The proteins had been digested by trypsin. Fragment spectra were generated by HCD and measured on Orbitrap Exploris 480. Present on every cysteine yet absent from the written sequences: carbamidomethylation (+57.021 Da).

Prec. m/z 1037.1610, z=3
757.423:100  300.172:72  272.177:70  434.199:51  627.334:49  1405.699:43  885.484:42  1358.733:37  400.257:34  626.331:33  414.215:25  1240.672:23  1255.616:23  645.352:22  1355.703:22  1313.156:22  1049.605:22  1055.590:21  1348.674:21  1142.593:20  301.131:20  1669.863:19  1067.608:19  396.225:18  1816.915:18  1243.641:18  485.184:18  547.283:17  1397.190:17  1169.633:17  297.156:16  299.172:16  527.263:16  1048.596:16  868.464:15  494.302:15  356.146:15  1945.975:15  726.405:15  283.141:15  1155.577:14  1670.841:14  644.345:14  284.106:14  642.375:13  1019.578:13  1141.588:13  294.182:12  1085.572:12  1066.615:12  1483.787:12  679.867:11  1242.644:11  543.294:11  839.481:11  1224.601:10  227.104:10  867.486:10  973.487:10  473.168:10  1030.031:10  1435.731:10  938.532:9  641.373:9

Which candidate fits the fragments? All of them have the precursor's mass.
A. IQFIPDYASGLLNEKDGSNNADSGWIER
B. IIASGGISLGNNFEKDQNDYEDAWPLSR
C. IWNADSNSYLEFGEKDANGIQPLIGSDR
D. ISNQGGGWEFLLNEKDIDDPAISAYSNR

IWNADSNSYLEFGEKDANGIQPLIGSDR, labeled C. Match counts for b and y ions: 0 for A, 1 for B, 17 for C and 1 for D.

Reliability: 90%
Fragment assignments:
757.423 y7
300.172 b2
272.177 a2
434.199 y4
885.484 y8
414.215 b3
1240.672 y12
1255.616 y23++
1355.703 y13
1055.590 y10
301.131 WN internal
1669.863 y16
396.225 GIQP internal
1816.915 y17
547.283 y5
1169.633 y11
299.172 GIQ internal
868.464 y8-NH3
1945.975 y18
1483.787 y14
973.487 y18++
1030.031 y19++